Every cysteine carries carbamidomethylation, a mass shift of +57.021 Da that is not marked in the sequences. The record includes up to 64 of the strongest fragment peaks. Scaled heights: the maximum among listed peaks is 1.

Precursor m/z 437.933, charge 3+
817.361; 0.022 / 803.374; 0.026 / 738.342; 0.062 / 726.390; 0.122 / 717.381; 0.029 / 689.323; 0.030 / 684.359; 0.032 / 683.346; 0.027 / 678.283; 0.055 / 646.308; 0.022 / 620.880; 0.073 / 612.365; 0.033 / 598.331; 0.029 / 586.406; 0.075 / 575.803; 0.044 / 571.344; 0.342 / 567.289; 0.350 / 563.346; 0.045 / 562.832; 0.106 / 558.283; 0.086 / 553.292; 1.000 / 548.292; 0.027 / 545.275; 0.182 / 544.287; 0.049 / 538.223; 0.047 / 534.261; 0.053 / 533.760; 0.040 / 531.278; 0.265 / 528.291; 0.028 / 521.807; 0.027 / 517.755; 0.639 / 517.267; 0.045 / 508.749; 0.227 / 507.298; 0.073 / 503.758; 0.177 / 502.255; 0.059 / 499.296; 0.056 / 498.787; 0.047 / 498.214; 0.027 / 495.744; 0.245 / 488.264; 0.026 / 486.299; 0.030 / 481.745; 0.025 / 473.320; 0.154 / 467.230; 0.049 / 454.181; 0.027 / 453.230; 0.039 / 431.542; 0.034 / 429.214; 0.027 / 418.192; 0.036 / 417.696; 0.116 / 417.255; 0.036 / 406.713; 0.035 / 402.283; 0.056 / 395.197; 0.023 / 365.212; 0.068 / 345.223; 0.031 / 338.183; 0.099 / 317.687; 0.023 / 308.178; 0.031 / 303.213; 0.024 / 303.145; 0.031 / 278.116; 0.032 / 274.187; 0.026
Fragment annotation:
y2 303.213
y3 402.283
y4 473.320
y5 586.406
y9²⁺ 521.807
y10²⁺ 571.344
y11²⁺ 620.880
b6 598.331
b7 726.390
y10-NH3²⁺ 562.832
y11-NH3²⁺ 612.365
Suggested sequence: AVVRDGQLAVRK
Probability correct: 99%
Molecular formula: C56H102N20O16; Explained intensity: 17%; Bonds covered: 8 of 11; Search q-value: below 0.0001; Protein match: Acetyltransferase component of pyruvate dehydrogenase complex (pdhC, Q1D8Y6); Residues: 479-490

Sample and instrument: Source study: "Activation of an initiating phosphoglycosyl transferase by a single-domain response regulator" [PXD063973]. The sample under study is from Myxococcus xanthus DK 1622. Conditions of this sample: strain: DK1622 background; material: cells. The digestion used trypsin. Fragment spectra were generated by HCD and measured on Orbitrap Exploris 480.